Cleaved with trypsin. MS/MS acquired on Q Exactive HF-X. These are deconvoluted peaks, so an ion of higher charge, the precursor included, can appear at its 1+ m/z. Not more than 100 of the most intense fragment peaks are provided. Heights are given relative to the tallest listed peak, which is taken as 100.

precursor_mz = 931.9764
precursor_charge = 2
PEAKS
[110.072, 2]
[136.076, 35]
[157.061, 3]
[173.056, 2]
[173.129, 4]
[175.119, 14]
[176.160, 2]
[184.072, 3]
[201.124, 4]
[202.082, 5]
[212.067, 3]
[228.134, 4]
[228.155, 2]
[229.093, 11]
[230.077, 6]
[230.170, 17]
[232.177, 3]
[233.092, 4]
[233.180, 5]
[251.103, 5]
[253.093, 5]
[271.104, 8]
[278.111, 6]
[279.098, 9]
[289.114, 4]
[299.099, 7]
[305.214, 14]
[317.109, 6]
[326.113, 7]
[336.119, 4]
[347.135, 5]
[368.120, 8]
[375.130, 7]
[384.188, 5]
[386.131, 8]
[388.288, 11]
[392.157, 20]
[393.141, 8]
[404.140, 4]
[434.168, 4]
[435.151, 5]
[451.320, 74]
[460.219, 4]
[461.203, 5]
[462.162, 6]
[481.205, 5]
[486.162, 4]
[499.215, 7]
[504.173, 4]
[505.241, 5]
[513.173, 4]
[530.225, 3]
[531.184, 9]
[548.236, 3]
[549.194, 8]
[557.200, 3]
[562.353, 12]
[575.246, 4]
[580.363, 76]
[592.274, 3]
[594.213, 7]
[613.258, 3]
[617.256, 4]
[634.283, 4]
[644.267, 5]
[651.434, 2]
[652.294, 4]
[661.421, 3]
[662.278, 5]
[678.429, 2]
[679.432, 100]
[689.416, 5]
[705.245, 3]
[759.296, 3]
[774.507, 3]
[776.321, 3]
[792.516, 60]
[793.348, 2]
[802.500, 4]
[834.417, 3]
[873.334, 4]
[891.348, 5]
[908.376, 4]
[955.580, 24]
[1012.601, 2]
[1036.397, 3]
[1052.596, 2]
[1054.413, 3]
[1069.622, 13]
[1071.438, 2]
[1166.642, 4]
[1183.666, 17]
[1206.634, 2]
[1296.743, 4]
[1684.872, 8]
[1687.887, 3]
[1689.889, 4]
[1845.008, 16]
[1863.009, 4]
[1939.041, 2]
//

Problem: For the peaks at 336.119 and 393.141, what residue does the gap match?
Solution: Peak-to-peak difference 57.022; matches glycine (G), residue mass 57.021.

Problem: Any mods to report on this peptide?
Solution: Yes, a TMTpro tag on K14.

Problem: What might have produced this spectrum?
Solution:
  YDGGSSINNYIVEK[TMTpro] (99%)

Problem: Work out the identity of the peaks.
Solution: [(451.320, "y(1)"), (580.363, "y(2)"), (679.432, "y(3)"), (792.516, "y(4)"), (955.580, "y(5)"), (1069.622, "y(6)"), (1183.666, "y(7)"), (1296.743, "y(8)"), (279.098, "b(2)"), (336.119, "b(3)"), (393.141, "b(4)"), (908.376, "b(9)"), (1071.438, "b(10)"), (562.353, "y(2)-H2O"), (661.421, "y(3)-H2O"), (774.507, "y(4)-H2O"), (1052.596, "y(6)-NH3"), (1166.642, "y(7)-NH3"), (375.130, "b(4)-H2O"), (462.162, "b(5)-H2O"), (549.194, "b(6)-H2O"), (662.278, "b(7)-H2O"), (776.321, "b(8)-H2O"), (891.348, "b(9)-NH3"), (1054.413, "b(10)-NH3"), (251.103, "a(2)"), (173.056, "DG internal"), (173.129, "SI-CO internal"), (184.072, "GGS-H2O internal"), (201.124, "SI internal"), (202.082, "GGS internal"), (228.134, "IN internal"), (229.093, "NN internal"), (230.077, "DGG internal"), (289.114, "GGSS internal"), (317.109, "DGGS internal"), (392.157, "NNY internal"), (505.241, "INNY internal"), (136.076, "imm Y"), (305.214, "intact tag")]

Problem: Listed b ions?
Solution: b2, b3, b4, b9 and b10.

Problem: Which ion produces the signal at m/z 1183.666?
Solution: Peak m/z 1183.666 -> y(7): the last 7 residues (NNYIVEK), charge 1+.

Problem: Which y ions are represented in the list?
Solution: y1, y2, y3, y4, y5, y6, y7 and y8.

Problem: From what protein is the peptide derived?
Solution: Titin (TTN, Q8WZ42), residues 23194 to 23207.